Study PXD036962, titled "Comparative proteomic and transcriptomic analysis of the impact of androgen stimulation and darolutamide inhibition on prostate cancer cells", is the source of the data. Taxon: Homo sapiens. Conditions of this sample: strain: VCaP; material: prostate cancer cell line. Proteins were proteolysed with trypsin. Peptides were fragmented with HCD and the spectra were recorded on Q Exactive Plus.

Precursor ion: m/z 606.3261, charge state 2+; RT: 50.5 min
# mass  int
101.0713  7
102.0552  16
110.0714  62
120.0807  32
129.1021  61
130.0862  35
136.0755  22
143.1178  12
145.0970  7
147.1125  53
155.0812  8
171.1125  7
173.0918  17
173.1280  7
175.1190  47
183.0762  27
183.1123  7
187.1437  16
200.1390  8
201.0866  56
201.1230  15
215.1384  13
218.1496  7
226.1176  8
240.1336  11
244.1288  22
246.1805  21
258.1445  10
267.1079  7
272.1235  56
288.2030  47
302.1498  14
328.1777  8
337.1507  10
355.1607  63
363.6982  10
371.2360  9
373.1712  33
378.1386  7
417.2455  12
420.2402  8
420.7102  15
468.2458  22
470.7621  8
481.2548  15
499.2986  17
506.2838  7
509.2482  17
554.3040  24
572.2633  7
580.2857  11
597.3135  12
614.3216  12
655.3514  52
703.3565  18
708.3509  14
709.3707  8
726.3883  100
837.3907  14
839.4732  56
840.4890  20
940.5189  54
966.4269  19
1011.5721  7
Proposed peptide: [Formyl]-TAATLATHELR (0.90)
PTMs: formylation on the N-terminus | Elemental formula: C51H86N16O18 | Theoretical neutral mass: 1210.6306 Da | Explained intensity: 60% | Bonds covered: 9 of 10 | Protein: Leucine-rich repeat-containing protein 47 (LRRC47, Q8N1G4) | Location: 371-381 | Protein's organism: Homo sapiens | Order taken from the database: T1-A2
Fragment matches: 175.1190 is y1; 288.2030 is y2; 417.2455 is y3; 554.3040 is y4; 655.3514 is y5; 328.1777 is y5^2; 726.3883 is y6; 363.6982 is y6^2; 839.4732 is y7; 420.2402 is y7^2; 940.5189 is y8; 470.7621 is y8^2; 506.2838 is y9^2; 201.0866 is b2; 272.1235 is b3; 373.1712 is b4; 183.0762 is b2-18; 355.1607 is b4-18; 468.2458 is b5-18; 102.0552 is a1; 173.0918 is a2; 244.1288 is a3; 597.3135 is precursor-18^2; 187.1437 is internal TL-28; 215.1384 is internal TL; 267.1079 is internal HE; 110.0714 is immonium H